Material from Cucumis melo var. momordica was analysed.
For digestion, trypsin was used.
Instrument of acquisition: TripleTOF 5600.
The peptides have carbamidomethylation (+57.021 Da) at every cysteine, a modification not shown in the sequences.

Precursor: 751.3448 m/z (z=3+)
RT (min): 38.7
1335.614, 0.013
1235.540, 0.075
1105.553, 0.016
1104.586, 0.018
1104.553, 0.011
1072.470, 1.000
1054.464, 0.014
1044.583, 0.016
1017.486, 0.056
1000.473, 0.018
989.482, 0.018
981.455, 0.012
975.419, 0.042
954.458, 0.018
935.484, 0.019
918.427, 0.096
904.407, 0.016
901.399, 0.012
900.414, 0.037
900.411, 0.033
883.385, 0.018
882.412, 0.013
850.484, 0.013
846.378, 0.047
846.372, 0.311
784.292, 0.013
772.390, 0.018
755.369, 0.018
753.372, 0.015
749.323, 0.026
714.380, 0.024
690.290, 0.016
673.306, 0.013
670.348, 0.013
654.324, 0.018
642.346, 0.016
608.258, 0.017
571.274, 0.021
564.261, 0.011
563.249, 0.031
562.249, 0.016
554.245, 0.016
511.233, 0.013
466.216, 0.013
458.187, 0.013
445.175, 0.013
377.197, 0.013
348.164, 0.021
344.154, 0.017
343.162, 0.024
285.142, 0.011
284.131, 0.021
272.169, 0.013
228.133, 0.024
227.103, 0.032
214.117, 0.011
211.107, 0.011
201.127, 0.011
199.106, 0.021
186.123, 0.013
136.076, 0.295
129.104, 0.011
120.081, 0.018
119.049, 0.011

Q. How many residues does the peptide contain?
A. 18 amino acid residues.

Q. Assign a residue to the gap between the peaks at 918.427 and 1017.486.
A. It works out to 99.059, which fits valine (V) (residue mass 99.068).

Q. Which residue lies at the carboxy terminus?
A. Arginine, R.

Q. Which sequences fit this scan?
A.
* INDLDVTM(ox)VYPEPWCMPR, probability 99%

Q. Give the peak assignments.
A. 1072.470 -> y8 | 136.076 -> imm Y | 918.427 -> b8 | 1235.540 -> y9 | 1017.486 -> b9 | 846.378 -> y6 | 975.419 -> y7 | 900.414 -> b8-H2O | 227.103 -> PE internal | 563.249 -> y4 | 749.323 -> y5 | 228.133 -> b2 | 343.162 -> b3 | 571.274 -> b5 | 1000.473 -> b9-NH3 | 642.346 -> a6 | 554.245 -> b5-NH3 | 753.372 -> b7-H2O | 1054.464 -> y8-H2O | 272.169 -> y2 | 458.187 -> NDLD internal | 670.348 -> b6 | 901.399 -> b8-NH3 | 211.107 -> b2-NH3